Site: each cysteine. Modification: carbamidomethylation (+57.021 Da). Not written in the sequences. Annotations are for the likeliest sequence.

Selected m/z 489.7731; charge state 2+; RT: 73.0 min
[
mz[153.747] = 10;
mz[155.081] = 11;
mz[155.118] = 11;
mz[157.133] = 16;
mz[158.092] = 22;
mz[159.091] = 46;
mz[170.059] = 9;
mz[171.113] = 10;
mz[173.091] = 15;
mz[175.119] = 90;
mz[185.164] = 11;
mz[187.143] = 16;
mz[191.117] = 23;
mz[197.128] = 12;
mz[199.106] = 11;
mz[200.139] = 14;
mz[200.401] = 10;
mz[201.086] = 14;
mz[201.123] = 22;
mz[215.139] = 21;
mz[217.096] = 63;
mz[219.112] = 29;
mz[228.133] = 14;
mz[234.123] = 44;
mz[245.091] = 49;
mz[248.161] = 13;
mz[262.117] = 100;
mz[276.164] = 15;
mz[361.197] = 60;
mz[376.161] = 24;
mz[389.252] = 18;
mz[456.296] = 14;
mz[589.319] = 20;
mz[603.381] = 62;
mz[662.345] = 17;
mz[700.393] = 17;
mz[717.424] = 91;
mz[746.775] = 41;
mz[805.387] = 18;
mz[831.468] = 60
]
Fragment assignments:
262.117 → b2
717.424 → y6
175.119 → y1
603.381 → y5
831.468 → y7
245.091 → b2-NH3
234.123 → a2
376.161 → b3
158.092 → y1-NH3
215.139 → internal IT
389.252 → y3
700.393 → y6-NH3
187.143 → internal IT-CO
276.164 → y2
228.133 → internal NI
200.139 → internal NI-CO
197.128 → internal IT-H2O
Interpretation: FNNITLTR - 0.99
Monoisotopic mass: 977.5294 Da | Explained intensity: 57% | Bonds covered: 6 of 7 | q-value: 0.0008 | Residues whose order the peaks leave open: I4-T5

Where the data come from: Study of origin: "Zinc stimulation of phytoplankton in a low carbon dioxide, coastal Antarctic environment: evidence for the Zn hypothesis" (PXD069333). enzyme=trypsin. Spectrometer: Orbitrap Fusion.